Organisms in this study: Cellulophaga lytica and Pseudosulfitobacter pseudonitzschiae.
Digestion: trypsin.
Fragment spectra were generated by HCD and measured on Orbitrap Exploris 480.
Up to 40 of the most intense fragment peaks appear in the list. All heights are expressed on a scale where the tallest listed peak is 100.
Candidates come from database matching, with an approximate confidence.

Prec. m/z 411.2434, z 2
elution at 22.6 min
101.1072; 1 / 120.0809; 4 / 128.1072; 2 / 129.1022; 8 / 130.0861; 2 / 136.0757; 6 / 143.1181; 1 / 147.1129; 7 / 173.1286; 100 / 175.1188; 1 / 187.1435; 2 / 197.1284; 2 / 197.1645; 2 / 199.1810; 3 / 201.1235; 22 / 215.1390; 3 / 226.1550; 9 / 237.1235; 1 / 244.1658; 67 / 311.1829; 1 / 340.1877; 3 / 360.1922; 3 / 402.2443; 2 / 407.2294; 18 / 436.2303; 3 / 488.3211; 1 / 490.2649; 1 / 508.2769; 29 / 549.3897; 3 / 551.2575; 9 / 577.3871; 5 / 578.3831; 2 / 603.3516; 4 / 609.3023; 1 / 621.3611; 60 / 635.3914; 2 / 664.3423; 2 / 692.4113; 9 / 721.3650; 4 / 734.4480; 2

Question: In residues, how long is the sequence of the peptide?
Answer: Number of residues: 7.

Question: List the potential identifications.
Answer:
1) SLITYPK (99%)

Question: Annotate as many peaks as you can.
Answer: 173.1286 a2, 244.1658 y2, 621.3611 y5, 508.2769 y4, 201.1235 b2, 407.2294 y3, 226.1550 y2-H2O, 129.1022 y1-H2O, 147.1129 y1, 136.0757 immonium Y, 603.3516 y5-H2O, 215.1390 internal IT, 734.4480 y6, 197.1284 internal IT-H2O, 187.1435 internal IT-CO, 130.0861 y1-NH3, 101.1072 immonium K, 490.2649 y4-H2O, 311.1829 y5^2

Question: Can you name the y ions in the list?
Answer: y1, y2, y3, y4, y5 and y6.

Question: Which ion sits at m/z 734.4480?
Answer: You are looking at y6 at m/z 734.4480, which corresponds to the last 6 residues (LITYPK), charge 1+.

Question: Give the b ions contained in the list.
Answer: b2.

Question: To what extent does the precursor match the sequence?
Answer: The calculated m/z comes out at 411.2420, for an error of +3.4 ppm.